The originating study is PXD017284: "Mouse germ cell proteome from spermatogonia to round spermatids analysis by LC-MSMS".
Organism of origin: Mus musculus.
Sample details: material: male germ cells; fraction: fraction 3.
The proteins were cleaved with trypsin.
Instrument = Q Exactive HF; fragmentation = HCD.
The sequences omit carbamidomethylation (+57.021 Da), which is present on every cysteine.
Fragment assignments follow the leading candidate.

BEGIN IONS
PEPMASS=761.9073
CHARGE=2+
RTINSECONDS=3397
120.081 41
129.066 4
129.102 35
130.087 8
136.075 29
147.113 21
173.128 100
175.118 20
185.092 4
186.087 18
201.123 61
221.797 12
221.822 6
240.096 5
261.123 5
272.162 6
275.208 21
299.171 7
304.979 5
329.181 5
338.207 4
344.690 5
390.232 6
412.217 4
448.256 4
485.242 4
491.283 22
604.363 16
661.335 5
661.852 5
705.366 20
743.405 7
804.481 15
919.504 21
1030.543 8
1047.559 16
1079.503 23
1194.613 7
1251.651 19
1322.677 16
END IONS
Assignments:
y1 147.113
y2 275.208
y3 390.232
y4 491.283
y5 604.363
y7 804.481
y8 919.504
y9 1047.559
y11 1251.651
y12 1322.677
y12++ 661.852
b2 201.123
b3 272.162
b4 329.181
y1-H2O 129.102
y1-NH3 130.087
y9-NH3 1030.543
a2 173.128
int AG 129.066
imm(F) 120.081
Peptide call: SLAGFQDSILTDKK
Certainty: 0.99
Chemical formula: C67H111N17O23
Explained intensity: 69%
Bond coverage: 11 of 13
Protein match: Conserved oligomeric Golgi complex subunit 7 (Cog7, Q3UM29)
Residues: 509-522
Protein's organism: Mus musculus
Measured neutral mass: 1521.800 Da
Order not fixed by the main ion series: S1-L2, S8-I9